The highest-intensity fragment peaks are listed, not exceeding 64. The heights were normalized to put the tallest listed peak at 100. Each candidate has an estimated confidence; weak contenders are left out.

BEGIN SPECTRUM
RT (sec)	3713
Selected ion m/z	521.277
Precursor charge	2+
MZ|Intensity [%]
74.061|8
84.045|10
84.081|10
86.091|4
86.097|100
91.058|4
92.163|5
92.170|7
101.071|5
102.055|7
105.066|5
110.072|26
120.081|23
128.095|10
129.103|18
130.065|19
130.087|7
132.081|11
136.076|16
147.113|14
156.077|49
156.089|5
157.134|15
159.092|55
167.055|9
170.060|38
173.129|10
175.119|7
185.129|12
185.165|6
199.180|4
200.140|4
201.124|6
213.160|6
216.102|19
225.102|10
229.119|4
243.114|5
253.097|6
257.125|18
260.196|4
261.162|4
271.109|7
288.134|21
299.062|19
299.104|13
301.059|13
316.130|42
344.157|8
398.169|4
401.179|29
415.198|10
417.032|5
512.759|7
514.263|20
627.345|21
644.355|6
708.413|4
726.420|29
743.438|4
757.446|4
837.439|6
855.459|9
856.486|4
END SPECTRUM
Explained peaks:
m/z 156.077: y1 +H
m/z 257.125: y2 +T
m/z 344.157: y3 +S
m/z 401.179: y4 +G
m/z 514.263: y5 +I
m/z 627.345: y6 +L
m/z 726.420: y7 +V
m/z 855.459: y8 +E
m/z 316.130: b2 +WE
m/z 415.198: b3 +V
m/z 288.134: a2
m/z 512.759: prec-NH3++
m/z 185.165: VL-CO internal
m/z 201.124: EV-CO internal
m/z 213.160: VL internal
m/z 229.119: EV internal
m/z 74.061: Imm-T
m/z 84.045: Imm-E-H2O
m/z 86.097: Imm-L/I
m/z 102.055: Imm-E
m/z 110.072: Imm-H
m/z 159.092: Imm-W
Peptide call: WEVLIGSTH 99%
Mods: none | Formula: C48H72N12O14 | Calculated mass: 1040.5291 Da | Share of listed intensity explained: 55% | Backbone bonds with an ion: 8 of 8 | Measured neutral mass: 1040.539 Da

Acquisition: Organism(s): Mus musculus. Experimental condition: material: brain tryptic digest; dose: 100 ng peptide injected. Digested with trypsin. Fragmentation: HCD; instrument: Q Exactive.